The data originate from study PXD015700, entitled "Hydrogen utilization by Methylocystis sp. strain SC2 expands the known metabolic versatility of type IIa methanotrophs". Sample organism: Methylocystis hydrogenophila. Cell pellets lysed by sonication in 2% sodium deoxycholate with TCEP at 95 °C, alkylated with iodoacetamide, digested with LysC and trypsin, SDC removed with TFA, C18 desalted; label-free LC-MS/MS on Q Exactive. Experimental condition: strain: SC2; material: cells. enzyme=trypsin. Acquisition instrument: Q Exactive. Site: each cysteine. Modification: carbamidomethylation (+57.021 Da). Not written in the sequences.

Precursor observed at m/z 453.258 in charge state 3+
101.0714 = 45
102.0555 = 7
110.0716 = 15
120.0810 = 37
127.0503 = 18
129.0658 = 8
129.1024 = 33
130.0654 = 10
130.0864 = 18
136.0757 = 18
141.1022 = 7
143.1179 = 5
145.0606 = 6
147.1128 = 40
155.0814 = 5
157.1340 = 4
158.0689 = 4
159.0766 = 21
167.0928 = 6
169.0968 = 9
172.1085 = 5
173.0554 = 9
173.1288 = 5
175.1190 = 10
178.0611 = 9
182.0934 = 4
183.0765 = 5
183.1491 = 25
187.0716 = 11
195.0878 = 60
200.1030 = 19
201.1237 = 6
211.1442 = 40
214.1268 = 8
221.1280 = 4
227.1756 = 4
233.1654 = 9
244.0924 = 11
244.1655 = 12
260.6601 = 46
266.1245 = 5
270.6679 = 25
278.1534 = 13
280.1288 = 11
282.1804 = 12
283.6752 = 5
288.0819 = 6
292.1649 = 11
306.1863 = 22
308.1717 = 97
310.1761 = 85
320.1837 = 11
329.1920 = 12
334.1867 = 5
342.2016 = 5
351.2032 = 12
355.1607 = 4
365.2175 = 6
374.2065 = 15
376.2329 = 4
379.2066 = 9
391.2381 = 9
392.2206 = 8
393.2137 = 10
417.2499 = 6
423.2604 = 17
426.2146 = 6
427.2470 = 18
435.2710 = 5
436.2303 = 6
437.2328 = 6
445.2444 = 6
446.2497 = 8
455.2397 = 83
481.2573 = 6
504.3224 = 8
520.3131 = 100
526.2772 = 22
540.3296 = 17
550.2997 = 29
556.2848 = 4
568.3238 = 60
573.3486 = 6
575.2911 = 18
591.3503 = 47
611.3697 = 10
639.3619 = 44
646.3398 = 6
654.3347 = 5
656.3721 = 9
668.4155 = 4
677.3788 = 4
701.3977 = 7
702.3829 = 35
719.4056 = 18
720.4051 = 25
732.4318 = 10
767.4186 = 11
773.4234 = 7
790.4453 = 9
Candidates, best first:
1. GHIFIAQAPLYK 0.99
Elemental formula: C66H100N16O15; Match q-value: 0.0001
Identified fragments:
- 147.1128: y1
- 310.1761: y2
- 423.2604: y3
- 520.3131: y4
- 260.6601: y4++
- 591.3503: y5
- 719.4056: y6
- 790.4453: y7
- 195.0878: b2
- 308.1717: b3
- 455.2397: b4
- 568.3238: b5
- 639.3619: b6
- 320.1837: b6++
- 767.4186: b7
- 129.1024: y1-H2O
- 130.0864: y1-NH3
- 292.1649: y2-H2O
- 702.3829: y6-NH3
- 773.4234: y7-NH3
- 437.2328: b4-H2O
- 167.0928: a2
- 427.2470: a4
- 540.3296: a5
- 611.3697: a6
- 141.1022: internal-AP-CO
- 169.0968: internal-AP
- 172.1085: internal-AQ-CO
- 183.1491: internal-PL-CO
- 200.1030: internal-AQ
- 211.1442: internal-PL
- 282.1804: internal-APL
- 374.2065: internal-PLY
- 445.2444: internal-APLY
- 101.0714: Imm-Q
- 110.0716: Imm-H
- 120.0810: Imm-F
- 136.0757: Imm-Y